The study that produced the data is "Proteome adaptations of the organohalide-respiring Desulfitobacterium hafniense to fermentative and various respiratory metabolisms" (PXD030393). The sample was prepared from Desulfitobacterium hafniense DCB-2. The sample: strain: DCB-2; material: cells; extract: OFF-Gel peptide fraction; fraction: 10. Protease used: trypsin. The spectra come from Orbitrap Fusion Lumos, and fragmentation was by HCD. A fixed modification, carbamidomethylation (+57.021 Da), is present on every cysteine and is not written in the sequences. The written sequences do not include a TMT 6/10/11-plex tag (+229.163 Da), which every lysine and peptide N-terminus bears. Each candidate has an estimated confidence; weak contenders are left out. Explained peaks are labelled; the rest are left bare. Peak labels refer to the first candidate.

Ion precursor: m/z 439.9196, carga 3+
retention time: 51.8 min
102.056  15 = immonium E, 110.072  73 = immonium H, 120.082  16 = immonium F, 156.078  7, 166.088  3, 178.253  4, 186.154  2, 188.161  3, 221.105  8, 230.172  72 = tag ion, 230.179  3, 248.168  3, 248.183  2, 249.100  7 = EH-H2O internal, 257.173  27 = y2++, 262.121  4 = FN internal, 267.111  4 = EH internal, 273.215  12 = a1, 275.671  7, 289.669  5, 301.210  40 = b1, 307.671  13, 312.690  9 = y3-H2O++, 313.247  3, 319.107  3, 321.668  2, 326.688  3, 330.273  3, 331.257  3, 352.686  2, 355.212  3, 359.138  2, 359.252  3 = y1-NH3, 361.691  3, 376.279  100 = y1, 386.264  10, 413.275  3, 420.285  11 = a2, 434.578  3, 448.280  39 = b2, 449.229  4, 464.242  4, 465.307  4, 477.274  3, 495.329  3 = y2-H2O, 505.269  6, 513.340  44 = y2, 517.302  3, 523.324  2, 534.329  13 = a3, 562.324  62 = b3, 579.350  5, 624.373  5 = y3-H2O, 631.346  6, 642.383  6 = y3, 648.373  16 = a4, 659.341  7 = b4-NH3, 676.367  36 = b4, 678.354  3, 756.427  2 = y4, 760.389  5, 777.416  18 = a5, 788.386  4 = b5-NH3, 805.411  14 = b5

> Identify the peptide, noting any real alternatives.
AFNNEHK (confidence 99%)

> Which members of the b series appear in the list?
b1, b2, b3, b4 and b5.